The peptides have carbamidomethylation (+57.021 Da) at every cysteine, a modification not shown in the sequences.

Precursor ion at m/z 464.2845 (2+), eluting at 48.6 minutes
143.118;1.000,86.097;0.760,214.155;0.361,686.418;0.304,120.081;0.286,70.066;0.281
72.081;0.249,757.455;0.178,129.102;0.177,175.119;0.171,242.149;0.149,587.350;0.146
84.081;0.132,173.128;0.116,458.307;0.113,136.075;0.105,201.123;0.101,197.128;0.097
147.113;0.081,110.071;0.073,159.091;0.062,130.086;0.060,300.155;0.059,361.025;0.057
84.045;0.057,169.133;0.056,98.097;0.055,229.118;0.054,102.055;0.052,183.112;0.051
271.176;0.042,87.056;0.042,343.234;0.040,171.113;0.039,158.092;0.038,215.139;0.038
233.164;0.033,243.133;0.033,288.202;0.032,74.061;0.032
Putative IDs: {"GLAVLIDAR": "65%", "QIVLEGLR": "30%"}
More than one peptide fits the precursor and some of the fragments.
Precursor neutral mass: 926.554 Da
Ions assigned (first sequence):
y1	175.119
y5	587.350
y6	686.418
y7	757.455
b2	171.113
b3	242.149
y1-17	158.092
a2	143.118
a3	214.155
internal ID-28	201.123
internal ID	229.118
internal IDA	300.155
imm V	72.081
imm L/I	86.097

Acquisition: In terms of species, the sample is from Homo sapiens. Conditions of this sample: strain: SW1710; material: cultured cells; genotype: HDAC5 overexpression (lentiviral); health: urothelial carcinoma; medium: DMEM GlutaMAX with 10% fetal calf serum. Digestion enzyme: trypsin. Instrument: Q Exactive, HCD.